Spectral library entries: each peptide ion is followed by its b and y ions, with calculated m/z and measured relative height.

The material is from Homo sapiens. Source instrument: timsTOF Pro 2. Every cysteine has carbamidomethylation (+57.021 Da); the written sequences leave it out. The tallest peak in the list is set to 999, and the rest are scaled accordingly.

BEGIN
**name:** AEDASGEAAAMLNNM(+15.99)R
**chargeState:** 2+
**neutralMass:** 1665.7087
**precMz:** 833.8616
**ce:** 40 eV
(387.1510,999) b4
(550.2402,397) y4
(663.3243,855) y5
(794.3647,445) y6
(936.4390,842) y8
(1007.4761,505) y9
(1136.5187,903) y10
(1193.5402,530) y11
(1345.5688,373) b14
END

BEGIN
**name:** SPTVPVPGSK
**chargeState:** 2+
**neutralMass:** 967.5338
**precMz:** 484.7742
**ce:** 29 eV
(234.1448,829) y2
(388.2191,999) y4
(581.3293,360) b6
(584.3402,519) y6
(683.4086,619) y7
(784.4564,639) y8
END

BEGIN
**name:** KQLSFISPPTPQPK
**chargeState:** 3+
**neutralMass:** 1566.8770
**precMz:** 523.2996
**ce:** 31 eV
(244.1656,923) y2
(382.7187,895) y7²⁺
(469.2769,726) y4
(570.3246,509) y5
(604.3453,565) b5
(667.3774,999) y6
(711.3930,471) b13²⁺
(717.4294,556) b6
(764.4301,679) y7
(804.4614,339) b7
(851.4622,556) y8
(901.5142,292) b8
(1099.6146,236) b10
(1111.6146,368) y10
END

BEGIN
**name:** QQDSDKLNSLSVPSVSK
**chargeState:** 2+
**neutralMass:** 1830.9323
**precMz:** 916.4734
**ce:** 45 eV
(234.1448,576) y2
(517.2980,966) y5
(574.2103,423) b5
(616.3665,630) y6
(702.3053,760) b6
(703.3985,956) y7
(815.3893,999) b7
(816.4825,98) y8
(903.5146,532) y9
(1016.4644,749) b9
(1017.5575,652) y10
(1129.5483,521) b10
(1130.6416,217) y11
(1315.6488,510) b12
(1575.8224,239) y15
END